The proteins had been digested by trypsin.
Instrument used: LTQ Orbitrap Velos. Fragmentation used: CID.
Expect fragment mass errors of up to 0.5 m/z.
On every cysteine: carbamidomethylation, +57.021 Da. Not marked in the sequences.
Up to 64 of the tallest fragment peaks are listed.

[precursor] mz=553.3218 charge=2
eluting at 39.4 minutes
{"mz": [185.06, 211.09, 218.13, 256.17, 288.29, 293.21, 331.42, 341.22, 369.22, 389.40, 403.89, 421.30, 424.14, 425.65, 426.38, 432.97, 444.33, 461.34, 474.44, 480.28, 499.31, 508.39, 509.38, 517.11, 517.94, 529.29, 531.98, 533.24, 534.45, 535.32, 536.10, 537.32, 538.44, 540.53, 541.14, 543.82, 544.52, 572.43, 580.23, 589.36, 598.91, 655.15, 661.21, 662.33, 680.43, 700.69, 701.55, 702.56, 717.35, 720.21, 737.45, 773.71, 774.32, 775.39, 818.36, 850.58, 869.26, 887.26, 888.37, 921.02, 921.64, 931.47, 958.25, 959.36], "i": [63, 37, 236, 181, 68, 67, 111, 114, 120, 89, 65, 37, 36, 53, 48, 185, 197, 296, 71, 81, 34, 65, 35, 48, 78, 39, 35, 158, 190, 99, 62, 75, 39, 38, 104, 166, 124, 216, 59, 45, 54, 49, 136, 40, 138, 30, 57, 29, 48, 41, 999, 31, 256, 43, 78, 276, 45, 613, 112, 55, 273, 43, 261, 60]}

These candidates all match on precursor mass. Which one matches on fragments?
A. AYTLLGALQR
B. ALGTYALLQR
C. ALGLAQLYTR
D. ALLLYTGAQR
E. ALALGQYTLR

Option: E; peptide: ALALGQYTLR.

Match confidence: 0.99
Peak assignments: 185.06 is b2; 256.17 is b3; 288.29 is y2; 369.22 is b4; 389.40 is y3; 426.38 is b5; 461.34 is y8²⁺; 534.45 is y4-H2O; 537.32 is b6-NH3; 544.52 is prec-H2O²⁺; 680.43 is y5; 717.35 is b7; 737.45 is y6; 818.36 is b8; 850.58 is y7; 921.64 is y8; 931.47 is b9